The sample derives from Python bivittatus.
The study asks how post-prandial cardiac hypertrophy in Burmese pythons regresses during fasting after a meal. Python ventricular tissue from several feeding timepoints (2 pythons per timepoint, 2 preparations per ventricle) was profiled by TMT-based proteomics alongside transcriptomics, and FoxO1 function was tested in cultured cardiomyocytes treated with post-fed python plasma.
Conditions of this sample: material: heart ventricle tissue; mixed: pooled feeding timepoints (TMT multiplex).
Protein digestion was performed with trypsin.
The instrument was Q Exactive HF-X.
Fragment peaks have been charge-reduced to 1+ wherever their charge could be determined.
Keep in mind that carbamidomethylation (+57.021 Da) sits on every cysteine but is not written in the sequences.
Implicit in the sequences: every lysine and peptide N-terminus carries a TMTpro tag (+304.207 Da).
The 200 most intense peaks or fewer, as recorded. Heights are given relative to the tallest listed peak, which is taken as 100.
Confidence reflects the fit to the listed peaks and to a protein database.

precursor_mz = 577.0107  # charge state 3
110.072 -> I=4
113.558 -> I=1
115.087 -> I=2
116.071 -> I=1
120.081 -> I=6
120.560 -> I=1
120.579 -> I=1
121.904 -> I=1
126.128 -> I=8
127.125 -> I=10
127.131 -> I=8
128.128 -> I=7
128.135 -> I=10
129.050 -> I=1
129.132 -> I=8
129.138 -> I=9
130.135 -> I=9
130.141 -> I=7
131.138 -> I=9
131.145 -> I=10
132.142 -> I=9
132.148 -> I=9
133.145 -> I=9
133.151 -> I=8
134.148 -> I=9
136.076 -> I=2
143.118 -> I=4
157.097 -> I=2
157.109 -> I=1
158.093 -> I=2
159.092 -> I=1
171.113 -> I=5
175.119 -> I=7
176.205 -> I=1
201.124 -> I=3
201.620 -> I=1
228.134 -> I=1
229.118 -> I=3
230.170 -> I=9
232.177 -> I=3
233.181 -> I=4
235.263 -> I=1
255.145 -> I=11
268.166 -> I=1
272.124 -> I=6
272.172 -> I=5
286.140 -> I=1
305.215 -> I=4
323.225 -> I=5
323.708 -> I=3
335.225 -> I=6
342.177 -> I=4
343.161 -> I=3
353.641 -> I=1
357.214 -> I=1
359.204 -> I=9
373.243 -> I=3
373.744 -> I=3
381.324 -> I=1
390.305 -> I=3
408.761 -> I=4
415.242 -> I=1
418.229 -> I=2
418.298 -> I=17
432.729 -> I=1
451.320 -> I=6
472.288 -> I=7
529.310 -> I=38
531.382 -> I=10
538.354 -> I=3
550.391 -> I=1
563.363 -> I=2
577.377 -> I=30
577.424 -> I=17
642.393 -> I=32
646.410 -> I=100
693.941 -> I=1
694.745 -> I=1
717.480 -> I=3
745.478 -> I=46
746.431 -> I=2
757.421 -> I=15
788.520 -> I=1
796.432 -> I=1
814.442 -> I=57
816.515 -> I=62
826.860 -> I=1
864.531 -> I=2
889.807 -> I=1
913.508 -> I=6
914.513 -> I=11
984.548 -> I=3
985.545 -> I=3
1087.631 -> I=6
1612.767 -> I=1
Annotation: 126.13 tag reporter | 127.13 tag reporter | 127.13 tag reporter | 128.13 tag reporter | 128.14 tag reporter | 129.13 tag reporter | 129.14 tag reporter | 130.14 tag reporter | 130.14 tag reporter | 131.14 tag reporter | 131.15 tag reporter | 132.14 tag reporter | 132.15 tag reporter | 133.15 tag reporter | 133.15 tag reporter | 134.15 tag reporter | 143.12 int. VA-CO | 157.10 int. VG | 157.11 y(1)-H2O | 158.09 y(1)-NH3 | 171.11 int. VA | 175.12 y(1) | 201.12 int. LS | 228.13 y(4)-NH3^2+ | 229.12 int. LD | 255.15 y(2)-NH3 | 272.12 int. VGD | 272.17 y(2) | 286.14 int. DVA | 305.22 cleaved tag | 342.18 y(3)-NH3 | 343.16 int. AVGD | 359.20 y(3) | 390.31 a(1) | 418.30 b(1) | 472.29 y(4) | 529.31 y(5) | 531.38 b(2) | 642.39 y(6) | 646.41 b(3) | 717.48 a(4) | 745.48 b(4) | 757.42 y(7) | 788.52 a(5) | 796.43 y(8)-H2O | 814.44 y(8) | 816.52 b(5) | 913.51 y(9) | 984.55 y(10) | 985.55 y(10) iso1 | 1087.63 b(8)
Shortlist:
#1 LLDVAVGDLGLSPR - 99%
Chemical formula: C71[13C]7H134N18[15N]2O23
Theoretical neutral mass: 1728.0106 Da
Explained intensity: 80%
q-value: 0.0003
Protein match: Neuroblastoma-amplified sequence (NBAS, A0A9F2KUJ8)
Taxon: Python bivittatus
Measured neutral mass: 1728.010 Da